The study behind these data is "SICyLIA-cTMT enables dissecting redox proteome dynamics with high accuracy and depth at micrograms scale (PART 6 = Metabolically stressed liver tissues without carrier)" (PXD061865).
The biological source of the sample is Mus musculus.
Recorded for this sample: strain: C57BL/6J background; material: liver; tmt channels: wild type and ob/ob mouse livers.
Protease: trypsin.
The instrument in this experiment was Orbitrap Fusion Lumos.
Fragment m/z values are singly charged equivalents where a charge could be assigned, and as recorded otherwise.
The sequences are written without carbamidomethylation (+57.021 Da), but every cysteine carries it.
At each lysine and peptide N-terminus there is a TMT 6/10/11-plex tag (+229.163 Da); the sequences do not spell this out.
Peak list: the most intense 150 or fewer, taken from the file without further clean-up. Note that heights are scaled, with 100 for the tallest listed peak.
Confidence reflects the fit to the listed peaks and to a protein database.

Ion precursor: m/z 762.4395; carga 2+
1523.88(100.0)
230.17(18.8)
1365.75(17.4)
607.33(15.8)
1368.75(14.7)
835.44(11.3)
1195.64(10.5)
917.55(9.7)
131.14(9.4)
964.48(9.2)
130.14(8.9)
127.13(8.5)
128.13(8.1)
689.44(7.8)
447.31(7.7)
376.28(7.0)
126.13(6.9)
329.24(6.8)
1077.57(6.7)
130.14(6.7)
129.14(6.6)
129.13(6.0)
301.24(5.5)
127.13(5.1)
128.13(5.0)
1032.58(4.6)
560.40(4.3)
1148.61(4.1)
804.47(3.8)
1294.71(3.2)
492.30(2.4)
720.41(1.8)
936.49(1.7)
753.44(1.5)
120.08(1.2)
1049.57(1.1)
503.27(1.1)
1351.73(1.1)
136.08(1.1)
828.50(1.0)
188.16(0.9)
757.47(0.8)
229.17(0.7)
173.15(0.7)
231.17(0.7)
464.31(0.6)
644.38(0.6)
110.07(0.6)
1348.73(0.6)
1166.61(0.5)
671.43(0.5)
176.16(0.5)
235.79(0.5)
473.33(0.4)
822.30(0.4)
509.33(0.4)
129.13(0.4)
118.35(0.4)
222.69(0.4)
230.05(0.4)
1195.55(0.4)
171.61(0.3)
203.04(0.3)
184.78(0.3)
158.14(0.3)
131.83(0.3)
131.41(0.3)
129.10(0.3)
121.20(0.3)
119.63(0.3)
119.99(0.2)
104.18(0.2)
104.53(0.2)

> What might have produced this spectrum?
VYDLN(+0.98)EIAK
Reliability: high, 99%

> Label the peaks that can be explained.
126.13 [reporter ion], 127.13 [reporter ion], 127.13 [reporter ion], 128.13 [reporter ion], 128.13 [reporter ion], 129.13 [reporter ion], 129.13 [reporter ion], 129.14 [reporter ion], 130.14 [reporter ion], 130.14 [reporter ion], 131.14 [reporter ion], 136.08 [immonium Y], 230.17 [whole tag], 231.17 [whole tag 13C], 301.24 [a1], 329.24 [b1], 376.28 [y1], 447.31 [y2], 464.31 [a2], 492.30 [b2], 560.40 [y3], 607.33 [b3], 671.43 [y4-H2O], 689.44 [y4], 720.41 [b4], 753.44 [prec-H2O(2+)], 804.47 [y5], 835.44 [b5], 917.55 [y6], 936.49 [a6], 964.48 [b6], 1032.58 [y7], 1049.57 [a7], 1077.57 [b7], 1148.61 [b8], 1195.64 [y8], 1523.88 [prec]